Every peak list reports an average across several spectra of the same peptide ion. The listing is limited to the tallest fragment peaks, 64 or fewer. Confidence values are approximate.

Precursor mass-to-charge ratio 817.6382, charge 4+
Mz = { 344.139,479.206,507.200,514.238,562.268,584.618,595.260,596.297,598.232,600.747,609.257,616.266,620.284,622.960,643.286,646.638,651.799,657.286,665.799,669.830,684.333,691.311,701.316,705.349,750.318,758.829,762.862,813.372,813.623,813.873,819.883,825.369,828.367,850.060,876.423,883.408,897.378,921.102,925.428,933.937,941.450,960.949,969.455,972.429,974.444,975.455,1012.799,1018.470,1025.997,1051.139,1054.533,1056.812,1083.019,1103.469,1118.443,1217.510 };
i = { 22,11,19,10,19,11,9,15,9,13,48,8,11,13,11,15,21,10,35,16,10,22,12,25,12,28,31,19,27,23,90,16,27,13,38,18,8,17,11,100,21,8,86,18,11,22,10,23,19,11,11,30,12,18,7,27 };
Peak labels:
mz,ion
562.268,y5
691.311,y6 +E
828.367,y7 +H
941.450,y8 +L
1054.533,y9 +L
596.297,y10++ +H
669.830,y11++ +F
705.349,y12++ +A
762.862,y13++ +D
819.883,y14++ +N
876.423,y15++ +I
584.618,y15+++
933.937,y16++ +D
622.960,y16+++
969.455,y17++ +A
646.638,y17+++
1025.997,y18++ +L
684.333,y18+++
1083.019,y19++ +N
883.408,y23+++
921.102,y24+++ +I
975.455,y25+++ +Y
1018.470,y26+++ +E
1056.812,y27+++ +D
344.139,b3 +VDE
507.200,b4 +Y
620.284,b5 +I
972.429,b8 +THN
1103.469,b9 +M
1217.510,b10 +N
609.257,b10++
665.799,b11++ +L
701.316,b12++ +A
758.829,b13++ +D
925.428,y16-NH3++
960.949,y17-NH3++
600.747,b10-NH3++
657.286,b11-NH3++
750.318,b13-NH3++
479.206,a4
813.372,precursor-NH3++++
813.623,precursor-NH3++++ isotope
813.873,precursor-NH3++++ 2nd isotope
Candidate sequences:
* VDEYITHNMNLADINDAFHLLHEGGC[Carbamidomethyl]LR (0.99)
PTMs: carbamidomethylation on C26
Chemical formula: C141H215N41O45S2
Calculated monoisotopic mass: 3266.5237 Da
Organism: Zea mays
Stretches of unproven order: T6-N8, G24-R28

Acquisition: The sample was obtained from Zea mays. Fragmentation mode: CID.